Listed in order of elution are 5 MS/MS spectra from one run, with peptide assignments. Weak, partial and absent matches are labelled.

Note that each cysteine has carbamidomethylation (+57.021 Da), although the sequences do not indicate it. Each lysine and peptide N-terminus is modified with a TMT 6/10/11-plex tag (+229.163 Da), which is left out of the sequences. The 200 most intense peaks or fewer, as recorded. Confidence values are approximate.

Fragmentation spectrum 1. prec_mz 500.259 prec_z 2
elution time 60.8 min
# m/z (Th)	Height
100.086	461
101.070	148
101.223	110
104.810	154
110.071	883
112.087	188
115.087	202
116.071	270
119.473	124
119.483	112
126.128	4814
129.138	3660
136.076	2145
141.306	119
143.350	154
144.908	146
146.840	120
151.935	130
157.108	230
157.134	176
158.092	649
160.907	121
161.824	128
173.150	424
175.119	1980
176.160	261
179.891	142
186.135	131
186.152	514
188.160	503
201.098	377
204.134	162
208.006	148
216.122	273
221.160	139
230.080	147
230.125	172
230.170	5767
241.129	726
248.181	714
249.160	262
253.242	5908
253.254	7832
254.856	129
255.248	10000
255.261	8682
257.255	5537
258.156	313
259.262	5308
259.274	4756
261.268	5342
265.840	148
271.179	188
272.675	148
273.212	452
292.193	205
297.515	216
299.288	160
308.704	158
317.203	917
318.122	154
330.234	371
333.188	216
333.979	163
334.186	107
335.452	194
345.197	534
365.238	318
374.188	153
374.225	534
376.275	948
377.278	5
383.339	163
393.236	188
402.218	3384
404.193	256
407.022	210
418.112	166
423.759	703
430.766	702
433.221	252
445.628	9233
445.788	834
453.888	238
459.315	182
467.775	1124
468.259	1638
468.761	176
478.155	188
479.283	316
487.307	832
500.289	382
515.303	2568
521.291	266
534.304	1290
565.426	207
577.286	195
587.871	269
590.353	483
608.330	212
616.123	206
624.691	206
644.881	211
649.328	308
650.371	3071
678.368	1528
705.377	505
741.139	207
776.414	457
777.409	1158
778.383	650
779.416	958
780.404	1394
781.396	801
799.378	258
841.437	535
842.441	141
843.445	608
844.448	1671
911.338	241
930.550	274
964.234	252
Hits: no confident match

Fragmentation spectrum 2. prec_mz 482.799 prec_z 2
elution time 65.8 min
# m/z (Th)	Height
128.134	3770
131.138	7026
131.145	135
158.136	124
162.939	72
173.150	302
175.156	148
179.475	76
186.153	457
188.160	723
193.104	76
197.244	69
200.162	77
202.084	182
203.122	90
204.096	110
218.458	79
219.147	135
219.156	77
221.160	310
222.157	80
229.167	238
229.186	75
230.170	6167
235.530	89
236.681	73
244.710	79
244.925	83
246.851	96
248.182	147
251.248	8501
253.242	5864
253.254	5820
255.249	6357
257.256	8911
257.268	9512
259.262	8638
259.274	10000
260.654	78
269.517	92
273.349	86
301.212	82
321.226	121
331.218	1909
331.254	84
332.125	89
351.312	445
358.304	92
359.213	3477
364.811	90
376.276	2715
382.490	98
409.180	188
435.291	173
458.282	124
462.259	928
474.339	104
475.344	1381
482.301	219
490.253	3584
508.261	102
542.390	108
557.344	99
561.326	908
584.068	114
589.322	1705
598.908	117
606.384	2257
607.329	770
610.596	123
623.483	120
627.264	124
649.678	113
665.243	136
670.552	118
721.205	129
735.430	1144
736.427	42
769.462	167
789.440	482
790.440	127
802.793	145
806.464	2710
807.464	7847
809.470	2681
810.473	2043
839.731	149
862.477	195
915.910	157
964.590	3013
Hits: not identified

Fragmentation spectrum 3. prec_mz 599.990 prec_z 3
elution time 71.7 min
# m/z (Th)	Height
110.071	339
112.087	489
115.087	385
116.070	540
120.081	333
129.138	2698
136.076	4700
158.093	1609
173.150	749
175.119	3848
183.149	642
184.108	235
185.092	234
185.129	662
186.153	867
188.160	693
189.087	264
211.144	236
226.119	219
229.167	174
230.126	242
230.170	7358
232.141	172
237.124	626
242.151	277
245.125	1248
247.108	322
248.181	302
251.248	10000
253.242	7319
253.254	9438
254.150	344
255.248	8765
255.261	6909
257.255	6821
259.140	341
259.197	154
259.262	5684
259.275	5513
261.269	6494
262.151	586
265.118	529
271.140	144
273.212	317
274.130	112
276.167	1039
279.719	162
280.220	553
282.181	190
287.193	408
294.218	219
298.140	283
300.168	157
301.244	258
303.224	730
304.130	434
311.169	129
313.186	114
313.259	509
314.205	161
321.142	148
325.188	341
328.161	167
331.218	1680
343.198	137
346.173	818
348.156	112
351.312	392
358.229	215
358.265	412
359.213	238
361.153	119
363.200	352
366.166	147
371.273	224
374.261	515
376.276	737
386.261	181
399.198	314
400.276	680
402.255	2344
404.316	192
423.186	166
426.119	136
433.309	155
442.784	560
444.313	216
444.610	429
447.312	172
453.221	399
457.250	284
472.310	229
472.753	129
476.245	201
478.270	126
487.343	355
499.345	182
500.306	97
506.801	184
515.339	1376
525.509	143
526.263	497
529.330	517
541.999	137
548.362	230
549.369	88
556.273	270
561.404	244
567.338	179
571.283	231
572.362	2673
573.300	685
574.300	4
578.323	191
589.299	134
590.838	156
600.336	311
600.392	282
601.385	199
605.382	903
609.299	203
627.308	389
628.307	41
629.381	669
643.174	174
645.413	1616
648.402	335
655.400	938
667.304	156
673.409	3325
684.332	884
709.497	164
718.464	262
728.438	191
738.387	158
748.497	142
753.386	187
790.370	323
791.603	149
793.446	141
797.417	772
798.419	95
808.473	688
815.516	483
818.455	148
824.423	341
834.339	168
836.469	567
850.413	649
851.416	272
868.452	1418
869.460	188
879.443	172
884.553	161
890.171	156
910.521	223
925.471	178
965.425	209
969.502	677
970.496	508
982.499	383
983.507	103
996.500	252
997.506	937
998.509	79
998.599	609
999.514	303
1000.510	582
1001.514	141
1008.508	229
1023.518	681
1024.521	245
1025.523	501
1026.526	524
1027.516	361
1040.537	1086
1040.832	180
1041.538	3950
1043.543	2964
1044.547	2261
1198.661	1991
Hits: not identified

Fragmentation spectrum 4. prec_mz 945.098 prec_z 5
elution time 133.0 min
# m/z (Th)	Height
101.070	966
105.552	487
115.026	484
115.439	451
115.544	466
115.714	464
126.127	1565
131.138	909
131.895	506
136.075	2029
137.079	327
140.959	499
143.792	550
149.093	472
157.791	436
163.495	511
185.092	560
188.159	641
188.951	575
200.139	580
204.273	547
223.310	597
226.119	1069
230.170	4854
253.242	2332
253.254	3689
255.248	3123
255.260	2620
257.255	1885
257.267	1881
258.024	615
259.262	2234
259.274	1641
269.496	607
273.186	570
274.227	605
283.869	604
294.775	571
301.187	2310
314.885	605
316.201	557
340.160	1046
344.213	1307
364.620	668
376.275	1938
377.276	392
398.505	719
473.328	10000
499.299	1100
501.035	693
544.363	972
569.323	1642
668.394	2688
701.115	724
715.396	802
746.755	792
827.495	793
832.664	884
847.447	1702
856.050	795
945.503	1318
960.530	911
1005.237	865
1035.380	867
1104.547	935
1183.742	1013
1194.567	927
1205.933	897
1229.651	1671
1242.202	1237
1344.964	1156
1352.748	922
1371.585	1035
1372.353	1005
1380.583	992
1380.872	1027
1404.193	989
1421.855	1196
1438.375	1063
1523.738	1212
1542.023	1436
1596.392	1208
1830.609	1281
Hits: not identified

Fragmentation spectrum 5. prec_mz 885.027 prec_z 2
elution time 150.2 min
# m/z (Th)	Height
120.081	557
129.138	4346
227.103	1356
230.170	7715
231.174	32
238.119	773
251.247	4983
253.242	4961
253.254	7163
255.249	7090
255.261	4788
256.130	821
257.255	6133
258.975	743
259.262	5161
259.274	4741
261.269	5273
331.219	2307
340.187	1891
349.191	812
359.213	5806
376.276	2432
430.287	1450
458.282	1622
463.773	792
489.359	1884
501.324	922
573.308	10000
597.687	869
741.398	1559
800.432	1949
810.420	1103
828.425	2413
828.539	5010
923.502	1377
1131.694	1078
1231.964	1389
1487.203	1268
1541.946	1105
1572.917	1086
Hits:
* EVDPASLPELIK - 99%
Ions assigned:
m/z 376.276: y1
m/z 489.359: y2
m/z 828.539: y5
m/z 359.213: b1
m/z 458.282: b2
m/z 573.308: b3
m/z 741.398: b5
m/z 828.425: b6
m/z 810.420: b6-H2O
m/z 923.502: b7-H2O
m/z 331.219: a1
m/z 430.287: a2
m/z 800.432: a6
m/z 238.119: internal PAS-H2O
m/z 256.130: internal PAS
m/z 340.187: internal LPE
m/z 230.170: intact tag
m/z 129.138: reporter ion
m/z 231.174: intact tag isotope

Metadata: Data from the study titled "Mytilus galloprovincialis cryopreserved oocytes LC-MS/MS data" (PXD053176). Taxonomy: Mytilus galloprovincialis. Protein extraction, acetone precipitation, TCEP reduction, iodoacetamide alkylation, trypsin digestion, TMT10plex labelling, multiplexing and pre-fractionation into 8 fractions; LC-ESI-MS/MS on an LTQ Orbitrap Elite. Sample details: material: oocytes; multiplexed conditions: seawater control, DMSO 1.5 M, ethylene glycol 1.5 M, each cryoprotectant with flash freezing or monitored slow freezing; fraction: 4. Digestion: trypsin. Instrument | LTQ Orbitrap Elite.